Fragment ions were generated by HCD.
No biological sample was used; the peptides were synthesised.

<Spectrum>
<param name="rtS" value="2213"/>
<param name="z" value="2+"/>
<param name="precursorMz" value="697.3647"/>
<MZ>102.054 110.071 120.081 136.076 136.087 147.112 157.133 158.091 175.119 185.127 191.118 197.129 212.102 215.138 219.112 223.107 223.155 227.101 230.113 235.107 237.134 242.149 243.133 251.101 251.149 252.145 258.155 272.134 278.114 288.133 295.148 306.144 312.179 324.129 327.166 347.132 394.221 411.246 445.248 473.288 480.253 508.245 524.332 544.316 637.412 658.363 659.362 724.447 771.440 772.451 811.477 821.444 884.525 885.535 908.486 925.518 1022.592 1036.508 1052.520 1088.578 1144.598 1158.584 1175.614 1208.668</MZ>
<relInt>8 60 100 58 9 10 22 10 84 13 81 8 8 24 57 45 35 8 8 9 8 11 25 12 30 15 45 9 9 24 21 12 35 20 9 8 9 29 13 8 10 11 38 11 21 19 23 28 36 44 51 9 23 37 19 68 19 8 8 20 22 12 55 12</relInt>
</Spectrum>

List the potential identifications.
AFSYNSSLLVHR
Certainty: secure

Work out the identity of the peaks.
175.119  y1
312.179  y2
411.246  y3
524.332  y4
637.412  y5
724.447  y6
811.477  y7
925.518  y8
1088.578  y9
1175.614  y10
219.112  b2
306.144  b3
158.091  y1-NH3
295.148  y2-NH3
394.221  y3-NH3
908.486  y8-NH3
1158.584  y10-NH3
288.133  b3-H2O
191.118  a2
223.107  SY-CO internal
235.107  FS internal
237.134  VH internal
251.101  SY internal
278.114  YN internal
110.071  imm. H
120.081  imm. F
136.076  imm. Y

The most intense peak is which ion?
m/z 120.081 is due to imm. F, that is, the immonium ion of phenylalanine.